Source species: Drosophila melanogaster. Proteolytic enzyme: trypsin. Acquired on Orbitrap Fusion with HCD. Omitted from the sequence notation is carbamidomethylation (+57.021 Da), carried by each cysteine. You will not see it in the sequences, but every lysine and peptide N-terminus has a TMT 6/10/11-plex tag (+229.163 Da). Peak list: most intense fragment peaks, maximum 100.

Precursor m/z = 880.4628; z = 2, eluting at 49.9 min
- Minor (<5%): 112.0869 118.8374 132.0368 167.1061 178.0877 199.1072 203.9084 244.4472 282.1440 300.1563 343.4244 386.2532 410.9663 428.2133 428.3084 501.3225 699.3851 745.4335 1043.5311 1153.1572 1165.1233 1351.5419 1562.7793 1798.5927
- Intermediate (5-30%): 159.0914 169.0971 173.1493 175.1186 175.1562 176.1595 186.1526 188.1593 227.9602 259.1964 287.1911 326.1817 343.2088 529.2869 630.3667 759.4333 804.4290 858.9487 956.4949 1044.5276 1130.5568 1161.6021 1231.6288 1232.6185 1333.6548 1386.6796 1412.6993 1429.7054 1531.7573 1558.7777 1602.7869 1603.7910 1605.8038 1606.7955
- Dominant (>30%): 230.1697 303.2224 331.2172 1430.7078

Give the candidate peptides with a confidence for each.
TPTTSSPSTAAWPAR
Match confidence: confident
Lower-ranked matches: n/a

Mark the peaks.
112.09  Imm-R-NH3
159.09  Imm-W
175.12  y1
230.17  tag ion
282.14  internal-PTT-H2O
300.16  internal-PTT
303.22  a1
326.18  y3-NH3
331.22  b1
343.21  y3
428.21  internal-PSTAA
501.32  a3
529.29  y4
630.37  b4
699.39  b5-H2O
804.43  b6
956.49  y9
1043.53  y10
1130.56  y11
1231.63  b11
1429.71  y14

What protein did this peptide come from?
Probable ubiquitin carboxyl-terminal hydrolase FAF (faf, P55824), residues 2614 to 2628 (not unique: other genes encoding it, 1).

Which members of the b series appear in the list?
b1, b4, b6 and b11.

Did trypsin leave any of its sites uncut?
Zero.

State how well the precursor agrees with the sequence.
With a calculated m/z of 880.4625, the error comes to +0.4 ppm.